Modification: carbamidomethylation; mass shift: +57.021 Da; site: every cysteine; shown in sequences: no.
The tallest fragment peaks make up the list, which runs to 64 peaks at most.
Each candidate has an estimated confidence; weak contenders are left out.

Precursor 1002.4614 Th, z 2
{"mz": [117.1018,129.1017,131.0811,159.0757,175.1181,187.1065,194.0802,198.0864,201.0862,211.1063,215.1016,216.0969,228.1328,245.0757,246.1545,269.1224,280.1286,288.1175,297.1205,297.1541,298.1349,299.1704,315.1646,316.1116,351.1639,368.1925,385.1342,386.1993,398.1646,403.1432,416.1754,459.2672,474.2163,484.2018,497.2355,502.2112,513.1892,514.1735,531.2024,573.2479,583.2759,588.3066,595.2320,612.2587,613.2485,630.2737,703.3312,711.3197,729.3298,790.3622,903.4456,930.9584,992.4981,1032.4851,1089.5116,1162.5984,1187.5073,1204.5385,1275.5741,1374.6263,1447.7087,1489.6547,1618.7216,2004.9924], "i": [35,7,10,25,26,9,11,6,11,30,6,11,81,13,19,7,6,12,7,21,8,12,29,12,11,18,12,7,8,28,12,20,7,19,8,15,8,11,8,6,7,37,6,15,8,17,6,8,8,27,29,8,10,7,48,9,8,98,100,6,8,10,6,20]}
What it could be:
* VQSAEDVAN[Deamidated]GELSDENVAR - 99%
Modified residues: deamidation on N9 | Formula: C80H130N24O36 | Bonds covered: 16 of 18 | Precursor neutral mass: 2002.908 Da | Order not shown by the fragments: V1-Q2, N16-V17
Peak annotations:
y12 1275.5741
y11 1204.5385
b2 228.1328
y10 1089.5116
y5 588.3066
b2-NH3 211.1063
b3 315.1646
y8 903.4456
internal SAED 403.1432
y7 790.3622
y1 175.1181
internal SA 159.0757
b3-H2O 297.1541
y4 459.2672
y2 246.1545
b4-H2O 368.1925
b6 630.2737
b6-H2O 612.2587
internal ED 245.0757
internal QSAE 416.1754
internal SAE 288.1175
internal AED 316.1116
internal AE 201.0862
internal QS 216.0969
internal SA-CO 131.0811
y14 1489.6547
internal DV-CO 187.1065
b5-H2O 497.2355
b7-H2O 711.3197
b3-NH3 298.1349
b6-NH3 613.2485
y11-NH3 1187.5073
b7 729.3298
b4 386.1993
y9 1032.4851
internal QS-H2O 198.0864
y15 1618.7216
internal DV 215.1016
y13 1374.6263
y6 703.3312

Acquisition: Digestion of the proteins employed trypsin. Mass spectrometer: Q Exactive. Where isotope peaks gave a fragment's charge, it was converted to its singly charged m/z.